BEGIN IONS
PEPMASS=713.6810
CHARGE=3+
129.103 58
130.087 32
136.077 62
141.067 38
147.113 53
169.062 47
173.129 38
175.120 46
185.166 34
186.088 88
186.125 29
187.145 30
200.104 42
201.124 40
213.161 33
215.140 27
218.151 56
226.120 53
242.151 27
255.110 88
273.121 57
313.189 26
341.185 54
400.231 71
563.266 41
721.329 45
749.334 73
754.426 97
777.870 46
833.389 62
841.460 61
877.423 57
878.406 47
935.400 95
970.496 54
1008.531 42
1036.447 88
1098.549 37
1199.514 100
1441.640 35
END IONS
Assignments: y1 +K 147.113; y2 +A 218.151; y5 +SEE 563.266; y7 +GE 749.334; y9 +GE 935.400; y10 +T 1036.447; y11 +Y 1199.514; y13 +GK[+57.0215] 1441.640; y13^2+ 721.329; y14^2+ +L 777.870; y16^2+ +AQ 877.423; b2 +AN 186.088; b3 +S 273.121; y1-18 129.103; y1-17 130.087; y2-17 201.124; y15-17^2+ 833.389; b2-17 169.062; b3-18 255.110; int(AQ) 200.104; int(QL) 242.151; int(LAQ) 313.189; immonium Y 136.077
Possible identities:
1) ANSLAQLGK[+57.0215]YTGEGESEEAK (prob. 0.75)
2) anything else (prob. 0.25)
Observed mass: 2138.021 Da

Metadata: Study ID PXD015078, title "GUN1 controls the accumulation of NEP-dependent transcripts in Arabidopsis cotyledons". Sample organism: Arabidopsis thaliana. Sample conditions: strain: Col-0; genotype: wild type; material: seedlings (cotyledons); treatment: none (no lincomycin); time: 6 days after sowing; extract: soluble protein fraction. Protease for the digest: trypsin. The peptides were measured on Q Exactive.